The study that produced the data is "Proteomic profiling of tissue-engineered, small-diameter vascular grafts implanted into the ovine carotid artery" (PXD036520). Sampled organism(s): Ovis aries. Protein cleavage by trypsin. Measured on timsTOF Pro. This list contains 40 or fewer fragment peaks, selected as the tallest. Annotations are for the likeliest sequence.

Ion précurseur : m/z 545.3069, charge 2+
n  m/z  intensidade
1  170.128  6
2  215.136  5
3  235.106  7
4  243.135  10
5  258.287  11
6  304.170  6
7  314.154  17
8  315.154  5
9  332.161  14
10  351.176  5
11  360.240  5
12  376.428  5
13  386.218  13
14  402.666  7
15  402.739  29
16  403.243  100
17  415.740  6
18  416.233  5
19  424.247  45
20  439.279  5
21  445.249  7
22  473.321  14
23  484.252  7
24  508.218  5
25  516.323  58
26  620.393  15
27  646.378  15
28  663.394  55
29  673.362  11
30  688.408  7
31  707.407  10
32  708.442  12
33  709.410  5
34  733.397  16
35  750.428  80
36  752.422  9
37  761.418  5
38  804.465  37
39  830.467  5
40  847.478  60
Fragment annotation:
403.243  y3
516.323  y4
663.394  y5
750.428  y6
847.478  y7
424.247  y7^2
243.135  b2
386.218  y3-NH3
646.378  y5-NH3
733.397  y6-NH3
830.467  y7-NH3
215.136  a2
332.161  internal PSF
445.249  internal LPSF
Shortlist:
- ELPSFLGK(carb)R 0.90
PTMs: carbamylation on K8; Monoisotopic mass: 1088.5978 Da; Error: +1.3 ppm; Intensity explained: 65%; Protein match: Protein S100 (JEQ12_000901, A0A6P3DZN7); Taxon: Ovis aries; Observed mass: 1088.599 Da; Order not fixed by the main ion series: E1-L2, G7-R9